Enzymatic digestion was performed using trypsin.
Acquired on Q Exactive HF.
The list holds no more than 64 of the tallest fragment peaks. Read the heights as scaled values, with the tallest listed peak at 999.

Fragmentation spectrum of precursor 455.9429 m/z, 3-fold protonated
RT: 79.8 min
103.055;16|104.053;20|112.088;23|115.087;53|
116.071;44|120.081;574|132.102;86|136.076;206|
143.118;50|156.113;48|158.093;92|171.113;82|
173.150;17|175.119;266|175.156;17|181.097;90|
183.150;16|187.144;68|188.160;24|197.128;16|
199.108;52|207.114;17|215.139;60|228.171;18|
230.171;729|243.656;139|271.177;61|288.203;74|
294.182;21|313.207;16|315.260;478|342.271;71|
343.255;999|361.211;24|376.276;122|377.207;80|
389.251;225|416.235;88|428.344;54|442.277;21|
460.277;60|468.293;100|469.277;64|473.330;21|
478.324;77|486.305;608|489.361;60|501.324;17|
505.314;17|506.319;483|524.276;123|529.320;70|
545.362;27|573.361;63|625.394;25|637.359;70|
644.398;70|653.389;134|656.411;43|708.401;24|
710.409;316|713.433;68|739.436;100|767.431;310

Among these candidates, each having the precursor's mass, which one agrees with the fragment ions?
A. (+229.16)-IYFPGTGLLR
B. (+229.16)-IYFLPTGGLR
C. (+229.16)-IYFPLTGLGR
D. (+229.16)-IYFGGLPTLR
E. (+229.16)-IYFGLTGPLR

It is D, (+229.16)-IYFGGLPTLR.

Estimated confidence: 99%
Annotated peaks:
343.255 → b1
230.171 → cleaved tag
486.305 → y4
120.081 → immonium F
506.319 → b2
315.260 → a1
710.409 → b4
767.431 → b5
175.119 → y1
389.251 → y3
136.076 → immonium Y
243.656 → y4++
653.389 → b3
468.293 → y4-H2O
739.436 → a5
158.093 → y1-NH3
181.097 → int PT-H2O
171.113 → int GL
478.324 → a2
288.203 → y2
187.144 → int TL-CO
713.433 → y7
469.277 → y4-NH3
271.177 → y2-NH3
215.139 → int TL
199.108 → int PT
143.118 → int GL-CO
656.411 → y6
625.394 → a3
112.088 → immonium R-NH3
197.128 → int TL-H2O